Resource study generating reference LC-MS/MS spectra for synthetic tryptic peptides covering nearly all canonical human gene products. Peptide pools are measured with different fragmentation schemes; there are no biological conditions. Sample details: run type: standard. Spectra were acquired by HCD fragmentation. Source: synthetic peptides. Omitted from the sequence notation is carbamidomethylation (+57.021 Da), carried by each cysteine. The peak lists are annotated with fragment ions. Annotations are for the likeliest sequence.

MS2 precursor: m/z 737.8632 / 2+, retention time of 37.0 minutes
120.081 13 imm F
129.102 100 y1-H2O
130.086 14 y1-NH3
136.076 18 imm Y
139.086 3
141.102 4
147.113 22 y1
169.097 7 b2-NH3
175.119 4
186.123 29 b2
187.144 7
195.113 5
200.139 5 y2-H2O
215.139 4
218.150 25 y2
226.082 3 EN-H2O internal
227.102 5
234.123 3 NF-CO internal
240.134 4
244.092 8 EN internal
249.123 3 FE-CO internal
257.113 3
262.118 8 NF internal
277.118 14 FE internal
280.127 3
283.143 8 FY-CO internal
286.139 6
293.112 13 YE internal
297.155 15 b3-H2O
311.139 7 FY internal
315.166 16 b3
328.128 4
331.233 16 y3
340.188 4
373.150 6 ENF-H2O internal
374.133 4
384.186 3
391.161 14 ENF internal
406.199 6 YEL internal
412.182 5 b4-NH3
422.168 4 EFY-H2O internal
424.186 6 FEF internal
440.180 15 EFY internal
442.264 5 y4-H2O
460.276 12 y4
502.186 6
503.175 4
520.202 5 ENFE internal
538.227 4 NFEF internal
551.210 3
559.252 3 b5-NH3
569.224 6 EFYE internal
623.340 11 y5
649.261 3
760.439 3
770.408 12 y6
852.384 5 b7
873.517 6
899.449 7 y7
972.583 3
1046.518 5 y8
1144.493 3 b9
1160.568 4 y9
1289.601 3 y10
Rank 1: GKENFEFYELAK
Confidence: high
Mods: none; Chemical formula: C69H99N15O21; Mass error: -1.5 ppm; Bond coverage: 10 of 11; Neutral mass: 1473.712 Da